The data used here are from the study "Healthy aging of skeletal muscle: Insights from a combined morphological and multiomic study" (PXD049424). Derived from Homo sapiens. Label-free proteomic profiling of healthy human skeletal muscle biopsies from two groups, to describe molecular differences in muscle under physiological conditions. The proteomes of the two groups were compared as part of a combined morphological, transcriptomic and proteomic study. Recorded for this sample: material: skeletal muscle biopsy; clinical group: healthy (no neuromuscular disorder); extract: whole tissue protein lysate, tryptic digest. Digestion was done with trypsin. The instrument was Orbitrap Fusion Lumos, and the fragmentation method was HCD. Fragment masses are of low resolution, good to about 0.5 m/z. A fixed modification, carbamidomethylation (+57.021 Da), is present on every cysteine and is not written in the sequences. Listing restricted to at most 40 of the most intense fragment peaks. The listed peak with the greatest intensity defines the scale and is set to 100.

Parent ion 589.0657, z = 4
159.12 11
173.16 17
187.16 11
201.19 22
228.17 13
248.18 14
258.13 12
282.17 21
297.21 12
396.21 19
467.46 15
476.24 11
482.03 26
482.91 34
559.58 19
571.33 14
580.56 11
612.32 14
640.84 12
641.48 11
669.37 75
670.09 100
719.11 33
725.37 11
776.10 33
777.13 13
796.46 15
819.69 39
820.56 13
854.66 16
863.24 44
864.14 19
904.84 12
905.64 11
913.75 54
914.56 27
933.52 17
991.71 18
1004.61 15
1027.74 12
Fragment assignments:
248.18 → y2
612.32 → y5
725.37 → y6
796.46 → y7
933.52 → y8
467.46 → y8++
1004.61 → y9
559.58 → y10++
640.84 → y11++
669.37 → y12++
719.11 → y13++
776.10 → y14++
819.69 → y15++
913.75 → y17++
1027.74 → y20++
201.19 → b2
854.66 → y16-H2O++
282.17 → b3-H2O
173.16 → a2
Candidate sequences:
1) ISVAGVTSSN(deam)VGYLAHAIHQVTK | 80%
2) ISVAGVTSSNVGYLAHAIHQVTK isolated at M+1 | 5%
3) something unlisted | 15%
Protein's organism: Homo sapiens
Neutral mass: 2352.234 Da